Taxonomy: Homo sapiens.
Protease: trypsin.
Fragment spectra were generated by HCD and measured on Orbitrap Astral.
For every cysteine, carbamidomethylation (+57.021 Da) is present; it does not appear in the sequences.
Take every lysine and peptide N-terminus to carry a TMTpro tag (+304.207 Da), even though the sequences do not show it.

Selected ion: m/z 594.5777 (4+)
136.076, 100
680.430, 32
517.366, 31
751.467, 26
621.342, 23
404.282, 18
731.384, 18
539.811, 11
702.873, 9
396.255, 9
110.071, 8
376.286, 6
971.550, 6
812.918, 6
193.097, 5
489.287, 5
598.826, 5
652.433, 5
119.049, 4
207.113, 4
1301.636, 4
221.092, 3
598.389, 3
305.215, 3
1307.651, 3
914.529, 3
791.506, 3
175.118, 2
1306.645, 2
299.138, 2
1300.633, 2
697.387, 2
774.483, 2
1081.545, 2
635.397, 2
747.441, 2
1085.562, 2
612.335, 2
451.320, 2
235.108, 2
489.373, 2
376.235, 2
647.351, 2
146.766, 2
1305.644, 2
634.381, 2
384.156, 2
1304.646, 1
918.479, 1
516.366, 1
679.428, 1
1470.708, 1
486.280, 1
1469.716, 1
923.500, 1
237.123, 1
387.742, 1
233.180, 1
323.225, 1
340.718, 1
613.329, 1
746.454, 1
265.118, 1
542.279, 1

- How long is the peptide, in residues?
  Residue count: 15.

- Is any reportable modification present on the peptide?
  No modifications to list.

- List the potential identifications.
  - VLYAYGYYTGEPSKR - 0.99

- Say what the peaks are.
  y1 = 175.118 | y4 = 791.506 | y4^2 = 396.255 | y6^2 = 489.287 | y7^2 = 539.811 | y8^2 = 621.342 | y9^2 = 702.873 | y10^2 = 731.384 | y11^2 = 812.918 | y11^3 = 542.279 | b1 = 404.282 | b2 = 517.366 | b3 = 680.430 | b4 = 751.467 | b5 = 914.529 | b6 = 971.550 | y4-17 = 774.483 | y4-17^2 = 387.742 | y8-18^2 = 612.335 | a1 = 376.286 | a2 = 489.373 | a3 = 652.433 | internal-YG-28 = 193.097 | internal-YA-28 = 207.113 | internal-YG = 221.092 | internal-YA = 235.108 | internal-YT-28 = 237.123 | internal-YT = 265.118 | internal-YGY = 384.156 | immonium Y = 136.076 | whole tag = 305.215

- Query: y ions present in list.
  y1, y4, y6, y7, y8, y9, y10 and y11.

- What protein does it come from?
  Glutathione S-transferase 3, mitochondrial (MGST3, O14880), residues 98 to 112.

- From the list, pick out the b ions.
  b1, b2, b3, b4, b5 and b6.